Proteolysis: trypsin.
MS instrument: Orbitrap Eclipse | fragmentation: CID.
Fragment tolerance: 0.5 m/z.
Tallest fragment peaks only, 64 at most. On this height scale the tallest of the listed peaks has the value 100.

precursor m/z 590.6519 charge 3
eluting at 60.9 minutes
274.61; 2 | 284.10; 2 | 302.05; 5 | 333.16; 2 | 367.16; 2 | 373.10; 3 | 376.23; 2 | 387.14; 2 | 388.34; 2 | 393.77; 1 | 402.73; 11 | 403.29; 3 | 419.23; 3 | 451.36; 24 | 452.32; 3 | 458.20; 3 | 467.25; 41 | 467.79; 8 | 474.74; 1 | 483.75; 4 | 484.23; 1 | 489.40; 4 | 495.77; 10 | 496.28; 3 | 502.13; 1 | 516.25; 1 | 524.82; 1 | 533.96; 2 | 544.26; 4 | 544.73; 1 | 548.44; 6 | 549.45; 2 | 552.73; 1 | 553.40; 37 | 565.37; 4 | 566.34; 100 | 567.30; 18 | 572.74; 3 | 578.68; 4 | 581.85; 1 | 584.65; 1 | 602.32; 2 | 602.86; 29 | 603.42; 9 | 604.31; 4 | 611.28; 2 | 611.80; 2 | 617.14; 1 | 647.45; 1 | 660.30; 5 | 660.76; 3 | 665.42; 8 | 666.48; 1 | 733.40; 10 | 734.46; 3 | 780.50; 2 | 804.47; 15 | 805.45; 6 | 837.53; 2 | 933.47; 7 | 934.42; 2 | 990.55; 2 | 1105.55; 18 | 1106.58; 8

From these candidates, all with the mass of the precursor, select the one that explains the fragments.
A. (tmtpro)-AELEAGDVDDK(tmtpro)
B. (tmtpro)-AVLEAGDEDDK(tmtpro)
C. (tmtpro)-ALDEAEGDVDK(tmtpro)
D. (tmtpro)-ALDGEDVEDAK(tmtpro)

Answer: C

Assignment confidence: 99%
Assignments:
- 451.36: y1
- 566.34: y2
- 665.42: y3
- 837.53: y5
- 419.23: y5++
- 483.75: y6++
- 489.40: b2
- 733.40: b4
- 804.47: b5
- 402.73: b5++
- 933.47: b6
- 467.25: b6++
- 990.55: b7
- 495.77: b7++
- 1105.55: b8
- 553.40: b8++
- 602.86: b9++
- 660.30: b10++
- 548.44: y2-H2O
- 544.26: b8-H2O++
- 452.32: y1 isotope
- 549.45: y2-H2O isotope
- 567.30: y2 isotope
- 666.48: y3 isotope
- 734.46: b4 isotope
- 805.45: b5 isotope
- 934.42: b6 isotope
- 1106.58: b8 isotope